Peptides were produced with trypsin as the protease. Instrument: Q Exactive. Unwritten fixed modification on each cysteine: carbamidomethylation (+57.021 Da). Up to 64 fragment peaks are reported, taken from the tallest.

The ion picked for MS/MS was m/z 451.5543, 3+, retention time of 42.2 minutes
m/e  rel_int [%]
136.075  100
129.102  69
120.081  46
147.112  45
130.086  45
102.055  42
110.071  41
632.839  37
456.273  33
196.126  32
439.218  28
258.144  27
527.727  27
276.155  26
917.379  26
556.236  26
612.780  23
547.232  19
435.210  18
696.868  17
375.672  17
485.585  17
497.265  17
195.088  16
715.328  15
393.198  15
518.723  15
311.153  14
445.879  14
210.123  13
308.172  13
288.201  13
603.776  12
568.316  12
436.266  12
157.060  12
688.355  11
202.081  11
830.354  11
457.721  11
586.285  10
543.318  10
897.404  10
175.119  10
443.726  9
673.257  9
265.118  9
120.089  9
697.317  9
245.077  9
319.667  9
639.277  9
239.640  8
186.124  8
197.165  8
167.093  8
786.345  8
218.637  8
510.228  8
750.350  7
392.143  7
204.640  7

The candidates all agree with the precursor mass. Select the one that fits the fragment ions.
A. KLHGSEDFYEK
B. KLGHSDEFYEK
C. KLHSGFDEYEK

Answer: B
Looking at matched b and y ions, we get 12 for A, 15 for B and 9 for C.

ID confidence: firm, 99%
Labelled peaks:
102.06: imm(E)
110.07: imm(H)
120.08: imm(F)
129.10: y1-H2O
130.09: y1-NH3
136.08: imm(Y)
147.11: y1
167.09: GH-CO internal
195.09: GH internal
210.12: b4-NH3 2+
218.64: b4 2+
245.08: DE internal
258.14: y2-H2O
276.16: y2
308.17: LGH internal
311.15: b6-NH3 2+
319.67: b6 2+
375.67: b7-NH3 2+
392.14: DEF internal
436.27: b4
439.22: y3
445.88: prec-NH3 3+
457.72: b8 2+
518.72: y8-H2O 2+
527.73: y8 2+
547.23: y9-H2O 2+
556.24: y9 2+
586.29: y4
603.78: b10 2+
612.78: y10 2+
697.32: y5-H2O
715.33: y5
830.35: y6
897.40: b8-NH3
917.38: y7